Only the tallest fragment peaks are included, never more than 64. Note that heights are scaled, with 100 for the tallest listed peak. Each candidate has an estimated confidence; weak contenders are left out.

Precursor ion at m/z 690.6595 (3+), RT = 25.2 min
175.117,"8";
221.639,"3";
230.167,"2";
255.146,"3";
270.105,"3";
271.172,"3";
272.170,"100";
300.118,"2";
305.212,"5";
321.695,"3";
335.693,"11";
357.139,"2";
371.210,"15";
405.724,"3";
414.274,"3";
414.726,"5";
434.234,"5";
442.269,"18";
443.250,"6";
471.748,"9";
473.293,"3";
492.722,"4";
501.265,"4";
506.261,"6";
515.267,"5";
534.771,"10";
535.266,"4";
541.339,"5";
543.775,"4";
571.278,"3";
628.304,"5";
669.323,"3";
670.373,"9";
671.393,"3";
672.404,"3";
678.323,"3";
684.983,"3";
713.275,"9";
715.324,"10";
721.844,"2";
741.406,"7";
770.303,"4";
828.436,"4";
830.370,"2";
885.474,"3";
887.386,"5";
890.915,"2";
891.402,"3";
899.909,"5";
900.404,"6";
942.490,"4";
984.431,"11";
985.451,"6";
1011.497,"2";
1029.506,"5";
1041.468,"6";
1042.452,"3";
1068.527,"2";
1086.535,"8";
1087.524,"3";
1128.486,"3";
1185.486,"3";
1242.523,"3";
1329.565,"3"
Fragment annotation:
  175.117 y1
  221.639 b1^2
  255.146 y2-17
  270.105 int(PGD)
  271.172 b2^2
  272.170 y2
  300.118 int(PSD)
  305.212 whole tag
  335.693 b3^2
  357.139 int(PGDS)
  371.210 b4^2
  405.724 b5-18^2
  414.274 a1
  414.726 b5^2
  434.234 b6-18^2
  442.269 b1
  471.748 b7^2
  492.722 y10^2
  506.261 b8-18^2
  515.267 b8^2
  534.771 b9-18^2
  541.339 b2
  543.775 b9^2
  571.278 y5
  628.304 y6
  669.323 b12-18^2
  670.373 b3
  678.323 b12^2
  684.983 precursor-17^3
  715.324 y7
  721.844 b13^2
  741.406 b4
  828.436 b5
  830.370 y8
  885.474 b6
  887.386 y9
  890.915 b17-18^2
  899.909 b17^2
  900.404 b17^2 isotope
  942.490 b7
  984.431 y10
  1011.497 b8-18
  1029.506 b8
  1041.468 y11
  1068.527 b9-18
  1086.535 b9
  1128.486 y12
  1185.486 y13
  1242.523 y14
  1329.565 y15
Likeliest peptide: [TMTpro]-HVEASGGSGPGDSGPSDPR (secure)
Modifications: a TMTpro tag on the N-terminus
Chemical formula: C78[13C]7H133N25[15N]2O33
Calculated monoisotopic mass: 2068.9735 Da
Precursor mass error: -8.1 ppm
Intensity explained: 87%
Observed mass: 2068.957 Da
Residues the ladder does not order: P15-D17

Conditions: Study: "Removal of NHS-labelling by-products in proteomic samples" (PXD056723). The study's record names Homo sapiens and Bos taurus. Sample conditions: strain: Expi293; material: cell line tryptic peptides; treatment: Tris quench. Protease for the digest: trypsin. The mass spectrometer used was Orbitrap Ascend, with HCD as the fragmentation method.